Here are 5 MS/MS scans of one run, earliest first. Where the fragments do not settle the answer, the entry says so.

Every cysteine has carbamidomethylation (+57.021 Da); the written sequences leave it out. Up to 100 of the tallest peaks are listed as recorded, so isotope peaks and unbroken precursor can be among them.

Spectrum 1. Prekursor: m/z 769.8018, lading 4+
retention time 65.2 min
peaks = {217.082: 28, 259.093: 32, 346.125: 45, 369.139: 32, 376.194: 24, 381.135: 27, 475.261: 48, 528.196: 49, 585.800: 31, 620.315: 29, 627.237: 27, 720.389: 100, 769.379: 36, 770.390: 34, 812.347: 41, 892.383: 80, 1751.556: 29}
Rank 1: EAS(ph)EEYIGDHSRPNSAS(ph)GHCQEVSNR, 25% or EASEEYIGDHS(ph)RPNSAS(ph)GHCQEVSNR, 10% or EASEEYIGDHSRPNS(ph)AS(ph)GHCQEVSNR, 5% or EAS(ph)EEYIGDHSRPNS(ph)ASGHCQEVSNR, 5%
Precursor neutral mass: 3075.178 Da
Matched peaks (top candidate):
y3+: 376.19
y4+: 475.26
b5-H3PO4+: 528.20
y10++: 627.24
y7+: 892.38

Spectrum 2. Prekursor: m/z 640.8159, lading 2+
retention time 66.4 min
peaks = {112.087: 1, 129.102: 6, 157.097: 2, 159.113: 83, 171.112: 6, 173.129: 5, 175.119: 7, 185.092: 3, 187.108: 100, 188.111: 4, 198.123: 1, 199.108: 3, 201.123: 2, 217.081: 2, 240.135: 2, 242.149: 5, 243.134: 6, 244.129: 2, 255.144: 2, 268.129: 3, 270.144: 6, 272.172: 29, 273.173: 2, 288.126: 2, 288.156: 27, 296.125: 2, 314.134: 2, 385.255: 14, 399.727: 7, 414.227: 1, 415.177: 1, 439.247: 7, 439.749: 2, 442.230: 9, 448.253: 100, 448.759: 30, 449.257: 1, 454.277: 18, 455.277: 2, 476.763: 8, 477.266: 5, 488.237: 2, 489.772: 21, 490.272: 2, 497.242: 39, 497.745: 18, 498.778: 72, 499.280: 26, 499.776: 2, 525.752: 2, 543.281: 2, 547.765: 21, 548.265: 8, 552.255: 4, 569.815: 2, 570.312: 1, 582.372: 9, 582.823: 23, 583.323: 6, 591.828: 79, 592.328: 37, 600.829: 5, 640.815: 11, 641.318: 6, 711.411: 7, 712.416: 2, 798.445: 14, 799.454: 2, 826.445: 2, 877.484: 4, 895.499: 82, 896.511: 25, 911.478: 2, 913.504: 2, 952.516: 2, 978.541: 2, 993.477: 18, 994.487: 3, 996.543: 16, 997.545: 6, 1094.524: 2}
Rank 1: SVTPSEKS(ph)LPR, 99%
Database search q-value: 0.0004 | Species: Caenorhabditis elegans | Precursor neutral mass: 1279.617 Da
Matched peaks:
imm(R-NH3): 112.09
int. PS-CO: 157.10
a2+: 159.11
int. TP-CO: 171.11
int. VT-CO: 173.13
y1+: 175.12
int. PS: 185.09
b2+: 187.11
b2+ M+1: 188.11
int. TP: 199.11
int. VT: 201.12
int. SE: 217.08
y2-NH3+: 255.14
b3-H2O+: 270.14
y2+: 272.17
y2+ M+1: 273.17
b3+: 288.16
int. PSE-H2O: 296.13
int. PSE: 314.13
y3+: 385.26
y7-H3PO4++: 399.73
int. PSEK: 442.23
y8-H3PO4++: 448.25
y8-H3PO4++ M+1: 448.76
y8-H3PO4++ M+2: 449.26
y4-H3PO4+: 454.28
y4-H3PO4+ M+1: 455.28
y8-H2O++: 488.24
y8++: 497.24
y8++ M+1: 497.75
y9-H3PO4++: 498.78
y9-H3PO4++ M+1: 499.28
y9++: 547.77
y9++ M+1: 548.27
y4+: 552.26
y5-H3PO4+: 582.37
precursor-H3PO4++: 591.83
precursor-H3PO4++ M+1: 592.33
precursor++: 640.82
precursor++ M+1: 641.32
y6-H3PO4+: 711.41
y6-H3PO4+ M+1: 712.42
y7-H3PO4+: 798.45
y7-H3PO4+ M+1: 799.45
y8-H3PO4+: 895.50
b9-H3PO4+: 911.48
y8+: 993.48
y8+ M+1: 994.49
y9-H3PO4+: 996.54
y9-H3PO4+ M+1: 997.55
y9+: 1094.52

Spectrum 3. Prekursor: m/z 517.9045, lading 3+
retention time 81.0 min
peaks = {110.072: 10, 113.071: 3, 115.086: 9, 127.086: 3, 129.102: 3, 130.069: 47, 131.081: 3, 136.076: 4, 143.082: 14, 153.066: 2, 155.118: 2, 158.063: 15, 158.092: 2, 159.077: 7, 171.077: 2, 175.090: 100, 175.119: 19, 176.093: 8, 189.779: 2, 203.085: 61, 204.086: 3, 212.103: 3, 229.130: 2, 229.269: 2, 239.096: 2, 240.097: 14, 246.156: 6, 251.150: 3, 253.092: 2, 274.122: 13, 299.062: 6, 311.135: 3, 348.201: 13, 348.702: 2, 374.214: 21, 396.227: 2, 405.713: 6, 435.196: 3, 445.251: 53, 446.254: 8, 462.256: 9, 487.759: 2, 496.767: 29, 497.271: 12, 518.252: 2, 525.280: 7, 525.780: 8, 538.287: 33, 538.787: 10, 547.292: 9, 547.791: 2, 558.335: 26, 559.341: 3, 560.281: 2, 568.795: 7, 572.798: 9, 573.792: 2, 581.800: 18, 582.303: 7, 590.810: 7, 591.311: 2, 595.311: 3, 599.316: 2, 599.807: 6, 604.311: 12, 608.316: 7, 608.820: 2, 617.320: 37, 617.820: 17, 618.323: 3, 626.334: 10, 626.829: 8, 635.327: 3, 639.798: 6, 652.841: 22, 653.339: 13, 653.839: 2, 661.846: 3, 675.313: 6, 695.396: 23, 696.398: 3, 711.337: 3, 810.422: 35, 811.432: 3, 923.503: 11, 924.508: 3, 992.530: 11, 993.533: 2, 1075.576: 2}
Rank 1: MAASTS(ph)IDHLAGAAR, 98%
Species: Caenorhabditis elegans | Precursor neutral mass: 1550.692 Da
Matched peaks:
imm(H): 110.07
int. AA-CO: 115.09
int. AS-CO: 131.08
int. AA: 143.08
y1-NH3+: 158.09
int. AS: 159.08
a2+: 175.09
y1+: 175.12
a2+ M+1: 176.09
b2+: 203.09
b2+ M+1: 204.09
y2-NH3+: 229.13
y2+: 246.16
int. HL: 251.15
int. DH: 253.09
b3+: 274.12
y7++: 348.20
y7++ M+1: 348.70
y4+: 374.21
y8++: 405.71
y5+: 445.25
y5+ M+1: 446.25
y9++: 462.26
y10-H3PO4++: 496.77
y10-H3PO4++ M+1: 497.27
y11-H3PO4++: 547.29
y11-H3PO4++ M+1: 547.79
y6+: 558.34
y6+ M+1: 559.34
y12-H3PO4++: 590.81
y12-H3PO4++ M+1: 591.31
y12++: 639.80
y14-H3PO4++: 661.85
y13++: 675.31
y7+: 695.40
y7+ M+1: 696.40
y8+: 810.42
y8+ M+1: 811.43
y9+: 923.50
y9+ M+1: 924.51
y10-H3PO4+: 992.53
y10-H3PO4+ M+1: 993.53

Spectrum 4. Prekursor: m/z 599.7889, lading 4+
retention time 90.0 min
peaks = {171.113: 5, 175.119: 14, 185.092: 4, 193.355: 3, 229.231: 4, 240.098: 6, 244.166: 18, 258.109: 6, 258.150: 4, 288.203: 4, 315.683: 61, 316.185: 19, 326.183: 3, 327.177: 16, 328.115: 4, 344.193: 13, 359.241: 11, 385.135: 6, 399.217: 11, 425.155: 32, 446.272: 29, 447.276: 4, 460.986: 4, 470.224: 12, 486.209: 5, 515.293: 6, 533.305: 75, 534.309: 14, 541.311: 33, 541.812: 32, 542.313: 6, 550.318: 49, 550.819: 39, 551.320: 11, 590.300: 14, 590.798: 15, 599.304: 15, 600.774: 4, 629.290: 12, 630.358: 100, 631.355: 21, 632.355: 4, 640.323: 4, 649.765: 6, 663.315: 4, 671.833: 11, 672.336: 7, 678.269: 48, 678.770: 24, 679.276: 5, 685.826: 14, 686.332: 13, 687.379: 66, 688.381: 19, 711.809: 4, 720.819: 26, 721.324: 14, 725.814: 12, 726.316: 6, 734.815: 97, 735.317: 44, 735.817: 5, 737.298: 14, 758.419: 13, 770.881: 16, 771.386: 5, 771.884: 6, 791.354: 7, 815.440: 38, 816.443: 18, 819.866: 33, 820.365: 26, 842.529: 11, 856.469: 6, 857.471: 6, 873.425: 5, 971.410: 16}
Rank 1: SRT(ph)PTNPHPDDGLLGAGPSSALR, 85% or S(ph)RTPTNPHPDDGLLGAGPSSALR, 15%
Species: Caenorhabditis elegans | Precursor neutral mass: 2395.126 Da
Matched peaks (top candidate):
int. GL: 171.11
y1+: 175.12
int. PS: 185.09
y5-H2O++: 258.15
y2+: 288.20
y6++: 315.68
y6++ M+1: 316.19
b3-H3PO4+: 327.18
int. PDD: 328.12
y7++: 344.19
y3+: 359.24
int. PDDG: 385.14
y9-H2O++: 399.22
b3+: 425.16
y4+: 446.27
y4+ M+1: 447.28
b8++: 486.21
y5-H2O+: 515.29
y5+: 533.31
y5+ M+1: 534.31
b12-H3PO4++: 629.29
y6+: 630.36
b11++: 649.77
b12++: 678.27
b12++ M+1: 678.77
b12++ M+2: 679.28
b13-H3PO4++: 685.83
b13-H3PO4++ M+1: 686.33
y7+: 687.38
y7+ M+1: 688.38
b13-H2O++: 725.81
b13-H2O++ M+1: 726.32
b13++: 734.82
b13++ M+1: 735.32
b13++ M+2: 735.82
b6+: 737.30
y8+: 758.42
b15-H3PO4++: 770.88
b15-H3PO4++ M+1: 771.39
b15-H3PO4++ M+2: 771.88
b14++: 791.35
y9+: 815.44
y9+ M+1: 816.44
b15++: 819.87
b15++ M+1: 820.37
b8+: 971.41

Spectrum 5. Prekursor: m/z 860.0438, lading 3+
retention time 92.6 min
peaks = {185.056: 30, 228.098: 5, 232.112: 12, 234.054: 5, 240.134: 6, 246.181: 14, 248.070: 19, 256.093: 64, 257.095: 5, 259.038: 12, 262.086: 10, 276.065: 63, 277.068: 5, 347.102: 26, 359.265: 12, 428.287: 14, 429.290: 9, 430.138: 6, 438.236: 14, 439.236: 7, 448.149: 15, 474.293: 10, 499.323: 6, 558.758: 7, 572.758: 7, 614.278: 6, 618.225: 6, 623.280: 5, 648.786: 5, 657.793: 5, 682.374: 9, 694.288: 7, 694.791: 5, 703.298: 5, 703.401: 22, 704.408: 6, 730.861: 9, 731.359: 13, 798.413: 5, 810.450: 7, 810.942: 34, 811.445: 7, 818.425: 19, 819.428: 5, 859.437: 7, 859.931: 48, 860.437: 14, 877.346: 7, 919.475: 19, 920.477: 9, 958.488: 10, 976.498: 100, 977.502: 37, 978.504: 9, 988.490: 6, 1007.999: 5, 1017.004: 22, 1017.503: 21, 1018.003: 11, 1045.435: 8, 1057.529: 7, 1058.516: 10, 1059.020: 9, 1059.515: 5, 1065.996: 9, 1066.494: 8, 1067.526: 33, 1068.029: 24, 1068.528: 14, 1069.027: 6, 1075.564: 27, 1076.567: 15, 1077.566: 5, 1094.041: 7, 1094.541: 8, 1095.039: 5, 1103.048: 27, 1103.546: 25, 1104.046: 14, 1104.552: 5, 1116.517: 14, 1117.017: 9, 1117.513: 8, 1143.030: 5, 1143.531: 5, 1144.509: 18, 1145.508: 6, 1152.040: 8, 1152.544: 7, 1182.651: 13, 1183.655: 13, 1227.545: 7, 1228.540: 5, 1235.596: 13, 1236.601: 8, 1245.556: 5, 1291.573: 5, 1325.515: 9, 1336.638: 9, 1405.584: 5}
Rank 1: DCATGTDRVS(ph)VTCVGTDTQDIVK, 99%
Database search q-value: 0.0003 | Species: Caenorhabditis elegans | Precursor neutral mass: 2577.110 Da
Matched peaks:
y2+: 246.18
a2+: 248.07
int. TC: 262.09
b2+: 276.07
b2+ M+1: 277.07
b3+: 347.10
y3+: 359.27
b4-H2O+: 430.14
b4+: 448.15
y4+: 474.29
b11-H3PO4++: 572.76
b12-H3PO4++: 623.28
b13-H3PO4++: 703.30
y6+: 703.40
y6+ M+1: 704.41
y7+: 818.43
y7+ M+1: 819.43
b8+: 877.35
y8+: 919.48
y8+ M+1: 920.48
y9-H2O+: 958.49
y9+: 976.50
y9+ M+1: 977.50
y9+ M+2: 978.50
y18-H3PO4++: 988.49
y19-H3PO4++: 1017.00
y19-H3PO4++ M+1: 1017.50
y19-H3PO4++ M+2: 1018.00
b10-H3PO4+: 1045.44
y19++: 1066.00
y19++ M+1: 1066.49
y20-H3PO4++: 1067.53
y20-H3PO4++ M+1: 1068.03
y20-H3PO4++ M+2: 1068.53
y20-H3PO4++ M+3: 1069.03
y10+: 1075.56
y10+ M+1: 1076.57
y10+ M+2: 1077.57
y21-H3PO4++: 1103.05
y21-H3PO4++ M+1: 1103.55
y21-H3PO4++ M+2: 1104.05
y21-H3PO4++ M+3: 1104.55
y20++: 1116.52
y20++ M+1: 1117.02
y20++ M+2: 1117.51
y21-H2O++: 1143.03
y21-H2O++ M+1: 1143.53
b11-H3PO4+: 1144.51
b11-H3PO4+ M+1: 1145.51
y21++: 1152.04
y21++ M+1: 1152.54
y11+: 1235.60
y11+ M+1: 1236.60
b12-H3PO4+: 1245.56
b12-H2O+: 1325.52
y12+: 1336.64
b13-H3PO4+: 1405.58

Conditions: Material from Caenorhabditis elegans was analysed. Experimental condition: material: whole animals, neuronal proteins labelled by TurboID; genotype: pan-neuronal pkc-1(A160E) gain of function; pan-neuronal TurboID; time: young adult; extract: streptavidin-enriched proteins, phosphopeptides. Digestion: trypsin. Recorded with HCD fragmentation (instrument: Q Exactive HF).